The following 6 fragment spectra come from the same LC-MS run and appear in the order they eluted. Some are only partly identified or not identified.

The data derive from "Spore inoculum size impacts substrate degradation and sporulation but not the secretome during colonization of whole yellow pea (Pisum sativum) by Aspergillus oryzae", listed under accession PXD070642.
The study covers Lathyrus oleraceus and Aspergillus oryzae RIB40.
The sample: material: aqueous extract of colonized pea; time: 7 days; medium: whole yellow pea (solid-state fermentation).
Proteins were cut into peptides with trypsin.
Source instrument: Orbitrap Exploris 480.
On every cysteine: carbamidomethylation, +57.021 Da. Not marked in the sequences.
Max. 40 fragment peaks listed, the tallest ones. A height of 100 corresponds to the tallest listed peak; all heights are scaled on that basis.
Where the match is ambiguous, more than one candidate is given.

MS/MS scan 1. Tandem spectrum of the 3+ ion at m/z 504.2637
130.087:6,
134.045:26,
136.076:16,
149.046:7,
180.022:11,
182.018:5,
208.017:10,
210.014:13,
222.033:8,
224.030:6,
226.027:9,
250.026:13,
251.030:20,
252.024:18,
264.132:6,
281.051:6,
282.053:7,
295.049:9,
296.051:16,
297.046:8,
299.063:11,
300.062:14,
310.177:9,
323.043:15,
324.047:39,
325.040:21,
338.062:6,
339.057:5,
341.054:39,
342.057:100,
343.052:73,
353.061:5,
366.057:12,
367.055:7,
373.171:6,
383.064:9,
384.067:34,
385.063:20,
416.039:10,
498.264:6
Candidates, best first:
- QGVYVHLDNHISK selected as M+1 (50%)
Fragment ions: 130.087 = y1-NH3 | 498.264 = precursor-NH3+++ | 136.076 = immonium Y

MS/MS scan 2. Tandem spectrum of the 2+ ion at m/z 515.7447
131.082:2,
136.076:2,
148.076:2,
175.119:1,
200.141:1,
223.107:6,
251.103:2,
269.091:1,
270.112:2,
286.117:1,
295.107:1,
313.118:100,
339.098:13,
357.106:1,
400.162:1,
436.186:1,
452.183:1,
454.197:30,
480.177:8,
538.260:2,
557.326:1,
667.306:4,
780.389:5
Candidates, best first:
- SYLEEYAR (85%)
Chemical formula: C46H67N11O16; Theoretical neutral mass: 1029.4767 Da; From protein: tripeptidyl-peptidase II (AO090011000235, Q2U0Z5)
Fragment ions: 175.119 = y1 | 538.260 = y4 | 667.306 = y5 | 780.389 = y6 | 251.103 = b2 | 223.107 = a2 | 136.076 = immonium Y

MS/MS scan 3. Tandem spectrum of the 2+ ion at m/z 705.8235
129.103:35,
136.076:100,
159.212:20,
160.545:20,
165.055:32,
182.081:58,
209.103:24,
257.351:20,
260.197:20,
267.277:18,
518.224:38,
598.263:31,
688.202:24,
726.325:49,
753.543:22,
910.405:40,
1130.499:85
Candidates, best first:
- AHPYEQPSYGVY (99%)
Chemical formula: C66H87N15O20; Theoretical neutral mass: 1409.6252 Da; From protein: ATP phosphoribosyltransferase (AO090009000214, Q2UUR0)
Fragment ions: 182.081 = y1 | 209.103 = b2 | 598.263 = b5 | 726.325 = b6 | 910.405 = b8 | 1130.499 = b10 | 518.224 = internal PYEQ | 136.076 = immonium Y

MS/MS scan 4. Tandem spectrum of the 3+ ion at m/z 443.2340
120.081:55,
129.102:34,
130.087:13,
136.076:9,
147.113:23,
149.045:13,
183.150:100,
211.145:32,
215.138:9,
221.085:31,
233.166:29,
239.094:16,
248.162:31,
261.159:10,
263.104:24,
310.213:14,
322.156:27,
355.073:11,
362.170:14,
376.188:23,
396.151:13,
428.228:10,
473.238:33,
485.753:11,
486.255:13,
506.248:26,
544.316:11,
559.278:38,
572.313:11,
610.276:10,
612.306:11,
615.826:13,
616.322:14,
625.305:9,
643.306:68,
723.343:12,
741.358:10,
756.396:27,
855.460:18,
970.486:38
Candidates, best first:
- PLFDVIHEETK (99%)
Chemical formula: C61H94N14O19; Theoretical neutral mass: 1326.6820 Da; From protein: DNA, SC009 (AO090009000063, Q2UV35)
Fragment ions: 147.113 = y1 | 248.162 = y2 | 506.248 = y4 | 643.306 = y5 | 322.156 = y5++ | 756.396 = y6 | 855.460 = y7 | 428.228 = y7++ | 970.486 = y8 | 485.753 = y8++ | 559.278 = y9++ | 615.826 = y10++ | 211.145 = b2 | 473.238 = b4 | 572.313 = b5 | 129.102 = y1-H2O | 130.087 = y1-NH3 | 625.305 = y5-H2O | 183.150 = a2 | 544.316 = a5 | 233.166 = internal LF-CO | 261.159 = internal LF | 263.104 = internal FD | 362.170 = internal FDV | 376.188 = internal LFD | 396.151 = internal HEE | 120.081 = immonium F | 486.255 = y8++ M+1

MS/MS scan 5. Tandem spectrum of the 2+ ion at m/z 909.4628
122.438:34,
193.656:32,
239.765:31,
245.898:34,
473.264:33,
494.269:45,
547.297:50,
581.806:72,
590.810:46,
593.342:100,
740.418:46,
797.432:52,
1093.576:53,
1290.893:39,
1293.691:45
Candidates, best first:
- TAAHLVFGPAQSINSAAY (90%)
Chemical formula: C82H124N22O25; Theoretical neutral mass: 1816.9108 Da; From protein: DNA, SC111 (AO090701000221, Q2U907)
Fragment ions: 494.269 = b5 | 593.342 = b6 | 740.418 = b7 | 797.432 = b8 | 1093.576 = b11 | 547.297 = b11++ | 590.810 = b12++ | 1293.691 = b13 | 581.806 = b12-H2O++

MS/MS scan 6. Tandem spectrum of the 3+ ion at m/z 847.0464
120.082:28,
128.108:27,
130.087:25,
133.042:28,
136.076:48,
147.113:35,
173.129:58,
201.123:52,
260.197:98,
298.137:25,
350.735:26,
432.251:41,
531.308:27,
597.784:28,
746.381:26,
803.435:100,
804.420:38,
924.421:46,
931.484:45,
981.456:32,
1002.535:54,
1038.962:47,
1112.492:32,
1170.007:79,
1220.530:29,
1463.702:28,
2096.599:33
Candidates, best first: unassigned